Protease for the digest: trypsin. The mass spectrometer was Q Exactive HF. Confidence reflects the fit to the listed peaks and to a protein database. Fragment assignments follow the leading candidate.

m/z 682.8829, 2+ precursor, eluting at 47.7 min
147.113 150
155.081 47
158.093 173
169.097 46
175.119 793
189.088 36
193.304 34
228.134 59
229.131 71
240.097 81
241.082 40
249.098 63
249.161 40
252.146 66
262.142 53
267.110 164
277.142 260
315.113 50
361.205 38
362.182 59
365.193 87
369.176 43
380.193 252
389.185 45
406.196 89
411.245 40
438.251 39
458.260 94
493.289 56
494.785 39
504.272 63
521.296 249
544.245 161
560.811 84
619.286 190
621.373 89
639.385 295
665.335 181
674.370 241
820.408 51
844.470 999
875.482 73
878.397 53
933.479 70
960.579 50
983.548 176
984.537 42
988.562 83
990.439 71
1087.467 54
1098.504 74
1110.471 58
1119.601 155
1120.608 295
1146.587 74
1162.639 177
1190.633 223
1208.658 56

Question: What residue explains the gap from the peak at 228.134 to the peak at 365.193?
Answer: It works out to 137.059, which fits histidine (H) (residue mass 137.059).

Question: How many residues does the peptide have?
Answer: Its length is 12 residues.

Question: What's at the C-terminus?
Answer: R, arginine.

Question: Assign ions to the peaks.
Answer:
- y1-NH3, 158.093
- y1, 175.119
- b2, 228.134
- y2-NH3, 229.131
- b3, 365.193
- b8^2, 438.251
- b9^2, 494.785
- b4-NH3, 504.272
- b4, 521.296
- y10-NH3^2, 560.811
- prec-NH3^2, 674.370
- y8, 844.470
- b8, 875.482
- y9-NH3, 983.548
- b9, 988.562
- b10, 1119.601
- y10-NH3, 1120.608
- b11, 1190.633

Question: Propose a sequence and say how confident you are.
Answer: VQHRPSGLIMAR
Confidence: 0.99
Lower-ranked matches: none

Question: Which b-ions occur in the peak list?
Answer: b2, b3, b4, b8, b9, b10 and b11.

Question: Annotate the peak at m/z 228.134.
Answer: m/z 228.134 = b2; the first 2 residues (VQ), charge 1+.

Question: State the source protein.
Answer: Dual specificity mitogen-activated protein kinase kinase 2 (MAP2K2, P36507), residues 89 to 100.